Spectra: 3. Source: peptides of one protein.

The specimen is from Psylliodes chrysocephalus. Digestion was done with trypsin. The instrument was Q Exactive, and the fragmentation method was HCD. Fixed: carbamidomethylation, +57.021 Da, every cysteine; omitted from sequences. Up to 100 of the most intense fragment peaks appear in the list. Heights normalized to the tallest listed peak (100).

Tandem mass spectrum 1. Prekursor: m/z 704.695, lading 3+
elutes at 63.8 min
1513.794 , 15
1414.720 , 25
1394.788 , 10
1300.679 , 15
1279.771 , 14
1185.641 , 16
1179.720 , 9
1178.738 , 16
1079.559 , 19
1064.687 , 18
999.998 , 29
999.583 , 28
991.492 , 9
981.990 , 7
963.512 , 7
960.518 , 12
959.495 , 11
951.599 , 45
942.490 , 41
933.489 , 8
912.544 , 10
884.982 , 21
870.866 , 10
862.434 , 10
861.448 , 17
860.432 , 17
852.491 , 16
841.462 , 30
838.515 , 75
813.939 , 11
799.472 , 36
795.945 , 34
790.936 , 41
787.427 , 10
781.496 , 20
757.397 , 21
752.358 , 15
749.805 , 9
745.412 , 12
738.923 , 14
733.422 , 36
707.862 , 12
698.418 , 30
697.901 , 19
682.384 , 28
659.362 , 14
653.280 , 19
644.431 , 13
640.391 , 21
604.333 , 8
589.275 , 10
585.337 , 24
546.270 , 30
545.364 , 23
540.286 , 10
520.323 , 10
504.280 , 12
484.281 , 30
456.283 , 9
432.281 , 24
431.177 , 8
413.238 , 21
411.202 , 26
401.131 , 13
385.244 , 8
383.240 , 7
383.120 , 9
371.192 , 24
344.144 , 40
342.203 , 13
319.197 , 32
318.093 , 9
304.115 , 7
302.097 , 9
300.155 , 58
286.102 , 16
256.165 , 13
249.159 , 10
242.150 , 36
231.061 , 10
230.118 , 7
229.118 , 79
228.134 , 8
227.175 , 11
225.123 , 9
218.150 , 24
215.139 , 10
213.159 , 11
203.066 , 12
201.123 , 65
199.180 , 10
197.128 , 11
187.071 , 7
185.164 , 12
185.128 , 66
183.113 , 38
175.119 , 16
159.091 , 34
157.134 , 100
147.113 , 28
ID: LDDSTDADTNLLGHVLLTAK
Assignment confidence: probable, 90%
Fragment ions: {"147.113": "y1", "201.123": "a2", "218.150": "y2", "229.118": "b2", "286.102": "internal DST-H2O", "302.097": "internal DAD", "304.115": "internal DST", "318.093": "internal DDS", "319.197": "y3", "344.144": "b3", "431.177": "b4", "432.281": "y4", "545.364": "y5", "640.391": "y12²⁺", "644.431": "y6", "697.901": "y13²⁺", "733.422": "y14²⁺", "781.496": "y7", "790.936": "y15²⁺", "838.515": "y8", "841.462": "y16²⁺", "884.982": "y17²⁺", "933.489": "y18-H2O²⁺", "942.490": "y18²⁺", "951.599": "y9", "991.492": "y19-NH3²⁺", "999.998": "y19²⁺", "1064.687": "y10", "1178.738": "y11", "1279.771": "y12", "1394.788": "y13"}
Looks chimeric with: ALADLIVNDGESLTLTTHVK/3 at m/z 704.05, with b2 185.128, b3 256.165, b4 371.192, y3 383.240, y5 585.337, y6 698.418, y7 799.472, y9 999.583, y11 1185.641, y12 1300.679, y13 1414.720, y14 1513.794

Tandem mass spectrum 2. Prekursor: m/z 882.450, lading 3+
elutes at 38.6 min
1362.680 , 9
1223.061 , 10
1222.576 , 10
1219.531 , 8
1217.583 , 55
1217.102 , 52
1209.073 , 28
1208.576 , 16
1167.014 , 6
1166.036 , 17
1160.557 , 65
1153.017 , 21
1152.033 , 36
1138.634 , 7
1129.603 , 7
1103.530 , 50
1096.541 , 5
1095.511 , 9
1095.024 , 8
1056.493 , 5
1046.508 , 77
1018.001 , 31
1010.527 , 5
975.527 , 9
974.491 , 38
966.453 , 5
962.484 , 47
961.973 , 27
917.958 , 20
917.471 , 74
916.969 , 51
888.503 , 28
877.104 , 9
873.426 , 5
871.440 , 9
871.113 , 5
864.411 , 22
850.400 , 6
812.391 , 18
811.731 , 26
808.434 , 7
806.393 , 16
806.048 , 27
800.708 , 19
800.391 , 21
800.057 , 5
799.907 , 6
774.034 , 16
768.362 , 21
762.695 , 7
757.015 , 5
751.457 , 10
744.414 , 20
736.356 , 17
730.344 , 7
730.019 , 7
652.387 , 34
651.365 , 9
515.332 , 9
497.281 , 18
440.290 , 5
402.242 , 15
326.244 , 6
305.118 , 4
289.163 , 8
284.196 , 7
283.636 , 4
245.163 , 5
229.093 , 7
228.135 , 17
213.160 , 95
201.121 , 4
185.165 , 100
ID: LVINNGSDGCQSVYHLHVHILGGR
Assignment confidence: confident, 99%
Fragment ions: {"185.165": "a2", "213.160": "b2", "228.135": "internal IN", "229.093": "internal NN", "284.196": "internal ILG", "289.163": "y3", "326.244": "b3", "402.242": "y4", "440.290": "b4", "515.332": "y5", "651.365": "y11²⁺", "652.387": "y6", "744.414": "y13²⁺", "751.457": "y7", "774.034": "y21³⁺", "808.434": "y14²⁺", "811.731": "y22³⁺", "888.503": "y8", "916.969": "y16²⁺", "917.471": "y16²⁺ isotope", "974.491": "y17²⁺", "1018.001": "y18²⁺", "1046.508": "y19²⁺", "1095.024": "y20-NH3²⁺", "1103.530": "y20²⁺", "1152.033": "y21-NH3²⁺", "1160.557": "y21²⁺", "1208.576": "y22-NH3²⁺", "1209.073": "y22-NH3²⁺ isotope", "1217.102": "y22²⁺"}

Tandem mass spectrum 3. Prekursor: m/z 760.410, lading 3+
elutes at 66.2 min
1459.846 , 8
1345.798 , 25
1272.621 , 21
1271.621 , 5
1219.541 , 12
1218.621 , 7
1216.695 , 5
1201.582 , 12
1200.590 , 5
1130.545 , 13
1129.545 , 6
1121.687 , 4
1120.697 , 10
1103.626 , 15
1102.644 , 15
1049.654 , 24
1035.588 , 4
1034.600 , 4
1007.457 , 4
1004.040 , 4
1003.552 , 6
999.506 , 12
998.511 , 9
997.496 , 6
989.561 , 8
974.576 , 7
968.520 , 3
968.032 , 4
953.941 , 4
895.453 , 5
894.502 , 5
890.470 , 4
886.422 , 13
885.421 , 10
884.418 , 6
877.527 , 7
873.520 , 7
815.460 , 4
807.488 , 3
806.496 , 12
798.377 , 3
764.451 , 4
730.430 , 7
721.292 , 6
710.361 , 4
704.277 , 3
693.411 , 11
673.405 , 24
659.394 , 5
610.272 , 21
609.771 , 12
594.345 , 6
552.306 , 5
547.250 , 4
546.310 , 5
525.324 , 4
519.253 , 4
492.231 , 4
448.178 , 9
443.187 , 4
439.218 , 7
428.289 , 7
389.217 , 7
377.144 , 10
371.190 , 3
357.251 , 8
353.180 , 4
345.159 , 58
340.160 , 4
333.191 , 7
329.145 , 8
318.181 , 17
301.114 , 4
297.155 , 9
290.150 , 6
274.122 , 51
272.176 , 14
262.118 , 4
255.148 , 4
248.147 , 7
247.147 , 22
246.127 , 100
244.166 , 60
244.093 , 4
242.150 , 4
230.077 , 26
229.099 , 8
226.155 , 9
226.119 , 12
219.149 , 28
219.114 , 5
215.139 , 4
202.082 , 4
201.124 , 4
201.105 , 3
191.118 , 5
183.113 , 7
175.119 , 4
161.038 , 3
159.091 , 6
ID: CLAFNDVNPQAPVHFLVIPK
Assignment confidence: probable, 90%
Fragment ions: {"226.155": "y2-H2O", "244.166": "y2", "246.127": "a2", "274.122": "b2", "297.155": "internal PQA", "329.145": "internal NDV", "340.160": "internal NPQ", "345.159": "b3", "357.251": "y3", "377.144": "internal FND", "443.187": "internal NDVN", "492.231": "b4", "525.324": "y9²⁺", "594.345": "internal PVHFL", "673.405": "y12²⁺", "693.411": "internal PVHFLV", "704.277": "b6-NH3", "721.292": "b6", "730.430": "y13²⁺", "894.502": "y16²⁺", "968.032": "y17²⁺", "1003.552": "y18²⁺", "1049.654": "y9", "1120.697": "y10", "1345.798": "y12", "1459.846": "y13"}

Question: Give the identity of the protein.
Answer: HIT domain-containing protein (PSYICH_LOCUS1204, A0A9P0CHC5).

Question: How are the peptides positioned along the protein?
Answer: CLAFNDVNPQAPVHFLVIPK (73-92), LDDSTDADTNLLGHVLLTAK (98-117), LVINNGSDGCQSVYHLHVHILGGR (130-153).

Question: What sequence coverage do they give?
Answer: Sequence coverage is 40% (64 of 160 residues).